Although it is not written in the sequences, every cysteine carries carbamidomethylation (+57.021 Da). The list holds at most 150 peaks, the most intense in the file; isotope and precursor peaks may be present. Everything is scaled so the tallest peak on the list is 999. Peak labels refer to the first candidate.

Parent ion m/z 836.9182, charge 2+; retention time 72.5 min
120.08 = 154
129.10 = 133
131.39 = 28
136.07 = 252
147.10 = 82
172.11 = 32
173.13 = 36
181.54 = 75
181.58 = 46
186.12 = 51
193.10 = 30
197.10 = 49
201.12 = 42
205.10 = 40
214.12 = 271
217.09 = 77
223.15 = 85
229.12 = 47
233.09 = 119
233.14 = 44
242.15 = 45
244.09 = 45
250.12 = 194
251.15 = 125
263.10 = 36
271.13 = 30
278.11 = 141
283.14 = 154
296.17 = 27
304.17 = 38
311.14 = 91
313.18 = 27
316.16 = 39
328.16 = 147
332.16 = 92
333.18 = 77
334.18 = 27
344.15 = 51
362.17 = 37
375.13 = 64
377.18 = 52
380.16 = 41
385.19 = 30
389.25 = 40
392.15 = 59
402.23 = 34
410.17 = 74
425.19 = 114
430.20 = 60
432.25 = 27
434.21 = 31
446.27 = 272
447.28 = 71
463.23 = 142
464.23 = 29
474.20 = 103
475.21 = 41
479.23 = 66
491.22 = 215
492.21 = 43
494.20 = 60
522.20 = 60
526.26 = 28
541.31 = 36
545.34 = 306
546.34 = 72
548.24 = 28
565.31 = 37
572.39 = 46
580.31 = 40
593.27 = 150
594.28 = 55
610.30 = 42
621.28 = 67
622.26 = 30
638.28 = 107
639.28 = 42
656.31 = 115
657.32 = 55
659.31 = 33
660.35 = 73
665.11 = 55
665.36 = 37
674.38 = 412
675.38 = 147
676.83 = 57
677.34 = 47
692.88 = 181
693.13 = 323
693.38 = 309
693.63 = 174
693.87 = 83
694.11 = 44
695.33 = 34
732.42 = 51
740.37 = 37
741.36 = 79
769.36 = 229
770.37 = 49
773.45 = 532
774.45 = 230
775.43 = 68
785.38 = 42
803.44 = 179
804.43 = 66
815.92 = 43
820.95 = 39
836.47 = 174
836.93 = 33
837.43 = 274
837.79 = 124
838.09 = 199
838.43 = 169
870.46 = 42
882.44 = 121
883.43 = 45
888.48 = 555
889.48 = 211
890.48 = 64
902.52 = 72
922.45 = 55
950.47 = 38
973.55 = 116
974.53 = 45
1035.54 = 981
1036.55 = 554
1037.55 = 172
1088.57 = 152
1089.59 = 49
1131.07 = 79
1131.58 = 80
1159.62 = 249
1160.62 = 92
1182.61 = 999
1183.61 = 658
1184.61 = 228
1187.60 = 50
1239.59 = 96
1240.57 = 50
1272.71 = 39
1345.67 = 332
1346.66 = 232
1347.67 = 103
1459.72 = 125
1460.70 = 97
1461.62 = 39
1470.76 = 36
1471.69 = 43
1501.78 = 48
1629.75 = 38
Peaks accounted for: {"389.25": "y(3) +RTI", "446.27": "y(4) +G", "545.34": "y(5) +V", "674.38": "y(6) +E", "773.45": "y(7) +V", "888.48": "y(8) +D", "1035.54": "y(9) +F", "1182.61": "y(10) +F", "1345.67": "y(11) +Y", "1459.72": "y(12) +N", "214.12": "b(3) +GGV", "328.16": "b(4) +N", "491.22": "b(5) +Y", "870.46": "y(8)-H2O", "311.14": "b(4)-NH3", "474.20": "b(5)-NH3", "186.12": "a(3)", "463.23": "a(5)", "201.12": "int(VE-CO)", "229.12": "int(VE)", "250.12": "int(NY-CO)", "278.11": "int(NY)", "362.17": "int(FDV)", "377.18": "int(VNY)", "410.17": "int(FFD)", "120.08": "imm(F)", "136.07": "imm(Y)", "447.28": "y(4) 13C", "464.23": "a(5) 13C", "546.34": "y(5) 13C", "675.38": "y(6) 13C", "774.45": "y(7) 13C", "889.48": "y(8) 13C", "890.48": "y(8) 13C2", "1036.55": "y(9) 13C", "1037.55": "y(9) 13C2", "1183.61": "y(10) 13C", "1184.61": "y(10) 13C2"}
Peptide call: GGVNYFFDVEVGRTI (very high, 99%)
Formula: C77H113N19O23
Monoisotopic mass: 1671.8257 Da
Explained intensity: 51%
Cleavages seen: 10 of 14
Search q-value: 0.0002
Observed mass: 1671.822 Da
Probably co-isolated: HLSCSALLQDNIADAVACAKRVV (3+, m/z 837.76): b(2) 251.15, y(5) 572.39, y(6) 732.42, b(7) 769.36, b(8) 882.44, y(8) 902.52, y(11) 1159.62, y(12) 1272.71, y(14) 1501.78

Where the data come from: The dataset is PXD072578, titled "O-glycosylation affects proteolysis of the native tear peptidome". In terms of species, the sample is from Homo sapiens. The sample: material: tear fluid; extract: endogenous peptides (10 kDa filtrate). Which protease was used? None; the peptides were measured undigested. MS instrument: Orbitrap Eclipse | fragmentation: HCD.